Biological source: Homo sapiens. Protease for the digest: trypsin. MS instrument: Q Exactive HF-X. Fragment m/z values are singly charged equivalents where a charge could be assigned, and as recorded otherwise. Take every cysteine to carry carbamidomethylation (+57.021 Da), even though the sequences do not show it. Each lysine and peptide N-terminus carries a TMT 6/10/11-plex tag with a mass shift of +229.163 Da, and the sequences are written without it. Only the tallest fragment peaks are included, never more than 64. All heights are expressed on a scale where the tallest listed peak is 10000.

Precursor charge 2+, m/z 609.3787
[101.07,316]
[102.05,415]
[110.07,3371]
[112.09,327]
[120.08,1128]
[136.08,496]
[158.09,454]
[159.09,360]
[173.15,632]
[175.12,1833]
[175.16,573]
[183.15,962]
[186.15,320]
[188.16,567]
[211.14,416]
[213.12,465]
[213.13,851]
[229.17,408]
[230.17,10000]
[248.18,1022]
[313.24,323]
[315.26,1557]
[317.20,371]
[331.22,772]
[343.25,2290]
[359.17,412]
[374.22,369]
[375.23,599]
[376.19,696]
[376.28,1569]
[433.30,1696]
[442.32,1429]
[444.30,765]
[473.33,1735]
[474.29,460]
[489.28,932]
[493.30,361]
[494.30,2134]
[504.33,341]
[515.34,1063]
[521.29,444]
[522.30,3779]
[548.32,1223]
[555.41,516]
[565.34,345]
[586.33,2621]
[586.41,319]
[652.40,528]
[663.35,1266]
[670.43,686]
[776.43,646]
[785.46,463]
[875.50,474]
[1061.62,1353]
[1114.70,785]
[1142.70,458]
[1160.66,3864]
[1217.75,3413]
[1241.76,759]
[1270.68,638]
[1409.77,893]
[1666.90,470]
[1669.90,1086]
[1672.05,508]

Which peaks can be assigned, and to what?
y_1 376.28
y_2 433.30
y_3 548.32
y_4 663.35
y_5 776.43
y_6 875.50
b_1 343.25
b_2 442.32
b_3 555.41
b_4 670.43
b_5 785.46
a_1 315.26
precursor 1217.75
tag ion 230.17

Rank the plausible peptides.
{"LVIN(+0.98)DGK": "confident, 99%"}